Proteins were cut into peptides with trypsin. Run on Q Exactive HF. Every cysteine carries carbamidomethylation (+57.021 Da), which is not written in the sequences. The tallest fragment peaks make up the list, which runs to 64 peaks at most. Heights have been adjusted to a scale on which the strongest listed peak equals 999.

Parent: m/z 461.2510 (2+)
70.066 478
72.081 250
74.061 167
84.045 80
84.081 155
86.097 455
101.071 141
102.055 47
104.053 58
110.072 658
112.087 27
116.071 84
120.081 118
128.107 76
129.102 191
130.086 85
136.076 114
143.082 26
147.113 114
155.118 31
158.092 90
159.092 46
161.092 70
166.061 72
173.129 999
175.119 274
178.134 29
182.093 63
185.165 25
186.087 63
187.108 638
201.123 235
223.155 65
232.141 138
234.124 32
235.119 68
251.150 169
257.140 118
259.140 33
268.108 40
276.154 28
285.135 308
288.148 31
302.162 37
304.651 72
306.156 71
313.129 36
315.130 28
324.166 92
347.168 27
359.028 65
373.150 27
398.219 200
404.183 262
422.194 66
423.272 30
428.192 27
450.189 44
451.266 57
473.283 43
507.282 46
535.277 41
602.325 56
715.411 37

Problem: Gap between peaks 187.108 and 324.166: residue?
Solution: The spacing comes out at 137.058. That corresponds to histidine (H), residue mass 137.059.

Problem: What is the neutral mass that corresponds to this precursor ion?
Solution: 920.487 Da, where the mass equals 2 times (m/z − 1.00728).

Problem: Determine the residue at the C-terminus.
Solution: The residue is alanine (A).

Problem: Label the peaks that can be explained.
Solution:
mz,ion
187.108,y2
324.166,y3
304.651,y5(2+)
201.123,b2
451.266,b4
306.156,y3-H2O
74.061,a1
173.129,a2
423.272,a4
223.155,internal-LH-CO
235.119,internal-HP
251.150,internal-LH
257.140,internal-HF-CO
285.135,internal-HF
398.219,internal-LHF
422.194,internal-HFH
535.277,internal-LHFH
70.066,immonium P
72.081,immonium V
86.097,immonium L/I
110.072,immonium H
120.081,immonium F

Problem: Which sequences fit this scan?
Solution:
1. TVLHFHPA (prob. 95%)